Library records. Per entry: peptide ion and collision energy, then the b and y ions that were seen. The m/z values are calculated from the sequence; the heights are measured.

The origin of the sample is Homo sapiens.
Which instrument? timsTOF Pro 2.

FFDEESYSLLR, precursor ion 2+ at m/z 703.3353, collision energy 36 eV
[295.144,0.31] <b2>; [401.287,0.12] <y3>; [410.171,0.19] <b3>; [488.319,0.55] <y4>; [539.214,0.06] <b4>; [651.382,0.15] <y5>; [738.414,0.45] <y6>; [867.457,0.61] <y7>; [996.500,0.06] <y8>; [1111.527,1.00] <y9>
[1258.595,0.24] <y10>

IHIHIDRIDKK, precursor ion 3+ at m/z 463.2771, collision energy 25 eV
[251.150,0.75] <b2>; [275.208,0.58] <y2>; [364.234,0.09] <b3>; [444.269,1.00] <y7^2+>; [503.319,0.40] <y4>; [512.799,0.53] <y8^2+>; [557.312,0.17] <b9^2+>; [569.341,0.21] <y9^2+>; [621.359,0.53] <b10^2+>; [637.870,0.20] <y10^2+>
[659.420,0.28] <y5>

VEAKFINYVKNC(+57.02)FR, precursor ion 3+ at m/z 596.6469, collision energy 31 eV
[322.187,0.43] <y2>; [482.218,0.16] <y3>; [493.747,0.61] <y7^2+>; [550.769,0.51] <y8^2+>; [596.261,1.00] <y4>; [607.311,0.54] <y9^2+>; [680.845,0.37] <y10^2+>; [688.403,0.73] <b6>; [724.356,0.87] <y5>; [744.893,0.31] <y11^2+>
[780.411,0.55] <y12^2+>; [823.424,0.19] <y6>; [844.932,0.70] <y13^2+>; [965.509,0.72] <b8>; [986.488,0.81] <y7>; [1100.531,0.15] <y8>; [1213.615,0.36] <y9>; [1360.683,0.36] <y10>

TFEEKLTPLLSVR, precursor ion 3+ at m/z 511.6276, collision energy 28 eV
[361.219,0.25] <y3>; [374.697,0.10] <b6^2+>; [378.166,0.12] <b3>; [425.221,0.22] <b7^2+>; [473.748,0.55] <b8^2+>; [474.303,1.00] <y4>; [507.209,0.26] <b4>; [513.837,0.35] <y9^2+>; [530.290,0.49] <b9^2+>; [578.358,0.55] <y10^2+>
[587.388,0.22] <y5>; [684.440,0.46] <y6>; [785.488,0.54] <y7>; [898.572,0.29] <y8>

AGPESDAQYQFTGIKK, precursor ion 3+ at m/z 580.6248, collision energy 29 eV
[226.119,0.36] <b3>; [275.208,0.17] <y2>; [347.218,0.40] <y6^2+>; [355.161,0.27] <b4>; [388.292,0.06] <y3>; [445.313,0.13] <y4>; [492.779,0.15] <y8^2+>; [546.361,0.72] <y5>; [556.809,0.07] <y9^2+>; [557.220,0.24] <b6>
[592.327,0.13] <y10^2+>; [628.257,1.00] <b7>; [649.841,0.30] <y11^2+>; [693.357,0.38] <y12^2+>; [693.429,0.41] <y6>; [756.316,0.31] <b8>; [757.878,0.38] <y13^2+>; [806.404,0.35] <y14^2+>; [821.488,0.22] <y7>; [834.915,0.44] <y15^2+>
[919.379,0.07] <b9>; [984.551,0.32] <y8>; [1047.438,0.18] <b10>; [1112.610,0.18] <y9>; [1183.647,0.13] <y10>; [1385.706,0.08] <y12>

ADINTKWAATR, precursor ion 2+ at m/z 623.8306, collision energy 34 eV
[347.204,0.14] <y3>; [418.241,0.24] <y4>; [515.246,0.27] <b5>; [604.320,1.00] <y5>; [732.415,0.34] <y6>; [829.420,0.06] <b7>; [833.463,0.24] <y7>; [947.506,0.24] <y8>; [1060.590,0.30] <y9>

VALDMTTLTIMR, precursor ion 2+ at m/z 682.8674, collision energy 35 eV
[284.197,0.18] <b3>; [306.159,0.17] <y2>; [399.224,0.37] <b4>; [419.243,0.31] <y3>; [520.291,0.72] <y4>; [530.264,0.19] <b5>; [631.312,0.05] <b6>; [633.375,0.25] <y5>; [734.423,1.00] <y6>; [835.471,0.96] <y7>
[845.444,0.04] <b8>; [966.511,0.54] <y8>; [1081.538,0.41] <y9>; [1194.622,0.17] <y10>; [1265.659,0.19] <y11>

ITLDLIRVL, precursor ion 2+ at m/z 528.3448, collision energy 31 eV
[387.271,0.44] <y3>; [443.250,0.35] <b4>; [500.355,0.41] <y4>; [613.440,0.60] <y5>; [728.466,1.00] <y6>; [825.519,0.27] <b7>; [841.551,0.50] <y7>; [942.598,0.23] <y8>

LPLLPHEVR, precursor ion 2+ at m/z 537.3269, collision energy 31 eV
[274.187,0.27] <y2>; [324.228,0.13] <b3>; [403.230,0.38] <y3>; [437.312,0.08] <b4>; [540.289,0.31] <y4>; [637.342,1.00] <y5>; [750.426,0.12] <y6>; [800.466,0.13] <b7>; [863.510,0.12] <y7>; [960.562,0.06] <y8>

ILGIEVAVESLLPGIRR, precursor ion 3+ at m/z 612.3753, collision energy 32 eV
[284.197,0.45] <b3>; [456.293,0.20] <y8^2+>; [520.814,0.52] <y9^2+>; [526.324,0.08] <b5>; [570.348,1.00] <y10^2+>; [598.378,0.18] <y5>; [605.867,0.53] <y11^2+>; [655.401,0.36] <y12^2+>; [711.462,0.21] <y6>; [719.922,0.30] <y13^2+>
[804.975,0.36] <y15^2+>; [824.547,0.46] <y7>; [861.517,0.35] <y16^2+>; [1040.621,0.16] <y9>

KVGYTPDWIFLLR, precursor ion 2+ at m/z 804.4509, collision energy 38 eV
[228.171,0.87] <b2>; [285.192,0.35] <b3>; [288.203,0.27] <y2>; [401.287,0.43] <y3>; [448.255,0.47] <b4>; [548.355,0.60] <y4>; [549.303,0.52] <b5>; [661.440,0.22] <y5>; [761.383,0.93] <b7>; [847.519,0.36] <y6>
[947.462,0.11] <b8>; [1059.599,1.00] <y8>; [1060.546,0.22] <b9>; [1160.646,0.66] <y9>; [1320.699,0.46] <b11>; [1323.710,0.23] <y10>; [1380.731,0.92] <y11>; [1433.783,0.30] <b12>; [1479.799,0.46] <y12>

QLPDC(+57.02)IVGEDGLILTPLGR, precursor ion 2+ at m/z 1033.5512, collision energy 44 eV
[442.277,0.88] <y4>; [454.230,0.88] <b4>; [543.325,1.00] <y5>; [656.409,0.29] <y6>; [769.493,0.83] <y7>; [826.413,0.26] <b7>; [939.599,0.69] <y9>; [1054.625,0.26] <y10>; [1127.504,0.24] <b10>; [1183.668,0.33] <y11>
[1240.690,0.50] <y12>; [1297.609,0.24] <b12>; [1339.758,0.29] <y13>; [1410.693,0.60] <b13>; [1523.777,0.26] <b14>

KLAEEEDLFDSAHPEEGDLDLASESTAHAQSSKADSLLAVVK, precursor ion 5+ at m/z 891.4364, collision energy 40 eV
[522.327,0.85] <y10^2+>; [529.371,0.37] <y5>; [565.843,0.69] <y11^2+>; [609.359,0.18] <y12^2+>; [642.455,0.77] <y6>; [743.346,0.19] <b13^2+>; [777.436,0.18] <y15^2+>; [812.954,0.55] <y16^2+>; [844.514,0.40] <y8>; [906.994,0.68] <y18^2+>
[915.551,0.65] <y9>; [920.915,0.66] <b16^2+>; [1006.940,0.66] <b18^2+>; [1015.032,0.50] <y20^2+>; [1050.550,0.37] <y21^2+>; [1120.995,1.00] <b20^2+>; [1321.093,0.66] <b24^2+>; [1364.609,0.35] <b25^2+>; [1416.806,0.16] <y14>; [1450.651,0.50] <b27^2+>